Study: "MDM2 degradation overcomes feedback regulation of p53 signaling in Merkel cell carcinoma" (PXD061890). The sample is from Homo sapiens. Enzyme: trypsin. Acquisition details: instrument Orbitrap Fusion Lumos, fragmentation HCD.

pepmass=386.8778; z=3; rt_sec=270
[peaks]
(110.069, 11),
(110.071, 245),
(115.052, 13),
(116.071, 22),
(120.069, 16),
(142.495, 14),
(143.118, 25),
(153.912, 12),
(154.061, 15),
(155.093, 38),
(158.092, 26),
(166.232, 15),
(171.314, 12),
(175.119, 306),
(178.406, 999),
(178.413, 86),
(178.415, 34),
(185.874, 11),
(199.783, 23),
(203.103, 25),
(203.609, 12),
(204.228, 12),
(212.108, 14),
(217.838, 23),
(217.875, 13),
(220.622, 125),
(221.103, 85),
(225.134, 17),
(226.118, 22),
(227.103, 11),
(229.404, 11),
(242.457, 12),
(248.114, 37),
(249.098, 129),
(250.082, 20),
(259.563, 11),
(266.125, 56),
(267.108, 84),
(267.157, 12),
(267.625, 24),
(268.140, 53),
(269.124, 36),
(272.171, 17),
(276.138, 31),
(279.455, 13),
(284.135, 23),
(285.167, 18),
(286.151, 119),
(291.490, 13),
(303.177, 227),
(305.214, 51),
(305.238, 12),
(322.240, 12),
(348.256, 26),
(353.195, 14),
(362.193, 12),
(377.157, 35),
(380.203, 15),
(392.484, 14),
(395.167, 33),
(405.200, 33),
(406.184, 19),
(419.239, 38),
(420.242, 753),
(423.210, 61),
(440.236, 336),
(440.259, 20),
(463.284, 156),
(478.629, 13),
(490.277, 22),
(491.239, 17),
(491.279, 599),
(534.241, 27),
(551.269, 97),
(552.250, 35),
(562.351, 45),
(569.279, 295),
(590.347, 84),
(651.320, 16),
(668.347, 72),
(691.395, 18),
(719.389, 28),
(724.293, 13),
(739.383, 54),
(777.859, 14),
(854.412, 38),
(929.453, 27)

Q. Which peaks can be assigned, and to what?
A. immonium H (110.071), y1-NH3 (158.092), y1 (175.119), y3-NH3++ (212.108), y3++ (220.622), internal EH-H2O (249.098), internal HQ (266.125), internal EH (267.108), y4-H2O++ (276.138), y2-H2O (285.167), y2-NH3 (286.151), y2 (303.177), intact tag (305.214), internal EHQ-H2O (377.157), internal EHQ (395.167), b1 (420.242), y3-NH3 (423.210), y3 (440.236), a2 (463.284), b2 (491.279), y4-H2O (551.269), y4-NH3 (552.250), a3 (562.351), y4 (569.279), b3 (590.347), y5-NH3 (651.320), y5 (668.347), a4 (691.395), b4 (719.389), y6 (739.383)

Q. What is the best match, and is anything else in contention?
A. (tmtpro)-DAVEHQR
Probability: 0.99
Alternative assignments: none close

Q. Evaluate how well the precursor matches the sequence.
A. Using the theoretical m/z of 386.8777, one obtains an error of +0.2 ppm.